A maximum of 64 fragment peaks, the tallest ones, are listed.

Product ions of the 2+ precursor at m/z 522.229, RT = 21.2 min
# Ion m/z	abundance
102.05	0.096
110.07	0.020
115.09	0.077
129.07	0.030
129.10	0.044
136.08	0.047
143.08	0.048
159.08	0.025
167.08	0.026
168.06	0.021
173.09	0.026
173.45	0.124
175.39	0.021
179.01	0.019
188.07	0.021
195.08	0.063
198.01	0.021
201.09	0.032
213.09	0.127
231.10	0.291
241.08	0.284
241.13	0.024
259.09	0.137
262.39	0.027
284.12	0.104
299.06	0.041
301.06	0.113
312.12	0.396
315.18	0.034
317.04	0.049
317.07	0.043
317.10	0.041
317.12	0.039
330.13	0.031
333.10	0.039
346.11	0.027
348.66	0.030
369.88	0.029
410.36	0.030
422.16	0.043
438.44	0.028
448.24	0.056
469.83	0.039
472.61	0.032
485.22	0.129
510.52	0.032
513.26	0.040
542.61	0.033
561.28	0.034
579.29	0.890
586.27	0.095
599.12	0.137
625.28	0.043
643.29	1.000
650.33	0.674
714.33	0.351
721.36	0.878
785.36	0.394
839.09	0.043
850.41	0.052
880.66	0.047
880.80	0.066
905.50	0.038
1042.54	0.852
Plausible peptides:
- EEAAGTRM[Oxidation]Y (high, 99%)
Explained intensity: 67%
Bonds covered: 5 of 8
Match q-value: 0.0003
Protein match: Structural maintenance of chromosomes protein 2 (SMC2, O95347)
Precursor neutral mass: 1042.443 Da
Stretches of unproven order: R7-Y9
Fragment matches: 102.05: a1 | 136.08: imm(Y) | 231.10: a2 | 241.08: b2-H2O | 259.09: b2 | 312.12: b3-H2O | 315.18: GTR internal | 330.13: b3 | 348.66: y6-H2O(2+) | 485.22: y3 | 579.29: y5-CH4SO | 586.27: y4 | 625.28: y5-H2O | 643.29: y5 | 650.33: y6-CH4SO | 714.33: y6 | 721.36: y7-CH4SO | 785.36: y7 | 850.41: y8-CH4SO

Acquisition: The sample was prepared from Homo sapiens. Enzyme: none (no digestion step). These spectra were measured on Orbitrap Fusion.